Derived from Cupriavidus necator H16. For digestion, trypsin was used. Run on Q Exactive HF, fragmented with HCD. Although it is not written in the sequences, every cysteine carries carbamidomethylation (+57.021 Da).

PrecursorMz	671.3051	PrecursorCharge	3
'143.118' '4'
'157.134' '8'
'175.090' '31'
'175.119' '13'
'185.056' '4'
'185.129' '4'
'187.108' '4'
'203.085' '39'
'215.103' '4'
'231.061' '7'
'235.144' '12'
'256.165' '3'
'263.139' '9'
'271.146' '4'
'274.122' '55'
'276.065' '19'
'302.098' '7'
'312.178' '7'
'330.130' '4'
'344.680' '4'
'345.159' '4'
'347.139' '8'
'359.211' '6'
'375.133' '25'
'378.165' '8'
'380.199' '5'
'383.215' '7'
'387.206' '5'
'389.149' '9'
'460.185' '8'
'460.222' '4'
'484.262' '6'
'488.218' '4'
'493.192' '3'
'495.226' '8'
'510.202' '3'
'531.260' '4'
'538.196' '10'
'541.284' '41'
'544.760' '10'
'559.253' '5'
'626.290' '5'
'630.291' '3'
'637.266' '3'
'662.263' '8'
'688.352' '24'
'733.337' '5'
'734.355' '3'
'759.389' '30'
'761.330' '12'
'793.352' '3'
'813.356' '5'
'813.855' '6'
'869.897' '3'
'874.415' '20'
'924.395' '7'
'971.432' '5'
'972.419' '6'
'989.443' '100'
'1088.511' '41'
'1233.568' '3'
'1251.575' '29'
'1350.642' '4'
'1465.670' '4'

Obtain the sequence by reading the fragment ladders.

Precursor m/z 671.3051 at 3+ works out to 2010.893 Da neutral mass.

Start at 19.018 (water plus a proton) and follow the y series from the C-terminus:
y1 175.119: +156.101 = R
y2 312.178: +137.059 = H
y3 383.215: +71.037 = A
y4 484.262: +101.047 = T
y5 541.284: +57.022 = G
y6 688.352: +147.068 = F
y7 759.389: +71.037 = A
y8 874.415: +115.026 = D
y9 989.443: +115.028 = possibly D
y10 1088.511: +99.068 = V
y11 1251.575: +163.064 = Y
y12 1350.642: +99.067 = V
y13 1465.670: +115.028 = D
Final y -> MH+: 546.23 = a gap (residues unknown)

b ions: N-terminus first, starting mass one proton (1.007):
b2 203.085: +202.078 = a gap that may be A + M, or D + S, or T + T (this step gives no order)
b3 274.122: +71.037 = A
b4 387.206: +113.084 = L/I
b6 662.263: +275.057 = a gap that may be C(+57.02) + D (this step gives no order)
b7 761.330: +99.067 = V
b8 924.395: +163.065 = Y

b 387.206 plus y 1465.670 differs from the neutral mass plus two protons by 160.03 = C(+57.02)

What the steps support is [202.078]ALCDVYV[115.028]DAFGTAHR; they leave the rest open. I and L are not distinguished.

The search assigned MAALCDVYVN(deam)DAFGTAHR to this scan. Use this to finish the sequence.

202.078 Da is MA, whose residues add up to 202.078.
115.028 Da is N(deam), whose residues add up to 115.027.
The peptide's calculated mass is 2010.893 Da.

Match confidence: 99%
Ion assignments:
y1 +R	175.12
y2 +H	312.18
y3 +A	383.22
y4 +T	484.26
y5 +G	541.28
y5++	271.15
y6 +F	688.35
y6++	344.68
y7 +A	759.39
y7++	380.20
y8 +D	874.42
y9 +N(deam)	989.44
y9++	495.23
y10 +V	1088.51
y10++	544.76
y11 +Y	1251.58
y11++	626.29
y12 +V	1350.64
y13 +D	1465.67
y13++	733.34
y14++ +C	813.36
y15++ +L	869.90
b2 +MA	203.09
b3 +A	274.12
b4 +L	387.21
b6 +CD	662.26
b7 +V	761.33
b8 +Y	924.40
y9-H2O	971.43
y9-NH3	972.42
y11-H2O	1233.57
a2	175.09
a4	359.21
AL-CO internal	157.13
AL internal	185.13
DV-CO internal	187.11
DV internal	215.10
N(deam)D internal	231.06
VY-CO internal	235.14
AAL internal	256.17
VY internal	263.14
CD internal	276.07
N(deam)DA internal	302.10
VN(deam)D internal	330.13
ALC internal	345.16
CDV internal	375.13
DVY internal	378.17
LCD internal	389.15
ALCD internal	460.19
LCDV internal	488.22
YVN(deam)D internal	493.19
CDVY internal	538.20
y14++ isotope	813.86